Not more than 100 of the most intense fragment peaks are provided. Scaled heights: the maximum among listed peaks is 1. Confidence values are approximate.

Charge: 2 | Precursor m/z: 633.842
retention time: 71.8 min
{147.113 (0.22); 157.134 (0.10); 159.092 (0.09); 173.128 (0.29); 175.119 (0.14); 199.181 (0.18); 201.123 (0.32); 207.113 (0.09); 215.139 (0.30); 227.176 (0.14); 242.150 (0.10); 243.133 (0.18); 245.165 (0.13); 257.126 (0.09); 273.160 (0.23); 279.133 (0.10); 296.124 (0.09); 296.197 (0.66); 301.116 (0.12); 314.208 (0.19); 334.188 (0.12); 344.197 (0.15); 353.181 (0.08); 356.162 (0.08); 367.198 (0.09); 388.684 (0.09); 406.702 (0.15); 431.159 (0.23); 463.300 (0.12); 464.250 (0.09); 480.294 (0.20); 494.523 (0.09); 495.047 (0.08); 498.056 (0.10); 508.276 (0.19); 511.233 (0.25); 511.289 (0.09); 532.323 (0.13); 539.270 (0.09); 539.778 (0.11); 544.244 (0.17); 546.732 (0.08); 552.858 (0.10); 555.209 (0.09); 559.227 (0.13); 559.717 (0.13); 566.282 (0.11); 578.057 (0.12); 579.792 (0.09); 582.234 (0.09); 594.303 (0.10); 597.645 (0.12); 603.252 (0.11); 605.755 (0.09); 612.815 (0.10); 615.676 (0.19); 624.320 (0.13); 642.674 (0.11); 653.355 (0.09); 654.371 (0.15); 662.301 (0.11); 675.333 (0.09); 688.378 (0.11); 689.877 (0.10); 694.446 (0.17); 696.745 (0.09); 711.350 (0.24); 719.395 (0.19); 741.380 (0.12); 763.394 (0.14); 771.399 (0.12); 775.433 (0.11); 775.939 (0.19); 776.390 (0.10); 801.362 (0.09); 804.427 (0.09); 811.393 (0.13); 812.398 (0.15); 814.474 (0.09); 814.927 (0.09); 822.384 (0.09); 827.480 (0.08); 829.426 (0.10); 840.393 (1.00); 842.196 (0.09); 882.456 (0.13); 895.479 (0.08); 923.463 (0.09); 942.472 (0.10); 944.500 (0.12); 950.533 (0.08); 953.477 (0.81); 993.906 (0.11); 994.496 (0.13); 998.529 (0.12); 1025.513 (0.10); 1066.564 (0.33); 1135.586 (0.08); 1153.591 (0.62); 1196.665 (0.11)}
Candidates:
1. ISLLESLC[Carbamidomethyl]GFK (high, 99%)
Mods: carbamidomethylation on C8; Molecular formula: C57H95N13O17S; Monoisotopic mass: 1265.6690 Da; Matched intensity: 34%; Cleavages seen: 8 of 10; Measured neutral mass: 1265.669 Da; Order taken from the database: C8-F10
Marked peaks:
840.39: y7
953.48: y8
296.20: b3-H2O
1153.59: y10
1066.56: y9
201.12: b2
173.13: a2
511.23: y4
711.35: y6
147.11: y1
314.21: b3
624.32: y5
822.38: y7-H2O
1135.59: y10-H2O

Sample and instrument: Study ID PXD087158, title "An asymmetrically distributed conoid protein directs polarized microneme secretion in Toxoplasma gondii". organism=Toxoplasma gondii ME49. Proximity-labelling proteomics in Toxoplasma gondii to map protein neighbourhoods of the inner conoid. CF5-TurboID samples were compared with cytosolic TurboID controls, and N- and C-terminal ICAT TurboID fusions were compared with matching controls, with two to three biological replicates each. Biotinylated proteins enriched on streptavidin magnetic beads, separated by SDS-PAGE, in-gel reduced, alkylated and trypsin-digested; peptides analysed by LC-MS/MS on Orbitrap Astral and Orbitrap Eclipse. Conditions of this sample: extract: streptavidin enrichment of biotinylated proteins, in-gel tryptic digest. The enzyme used for digestion was trypsin.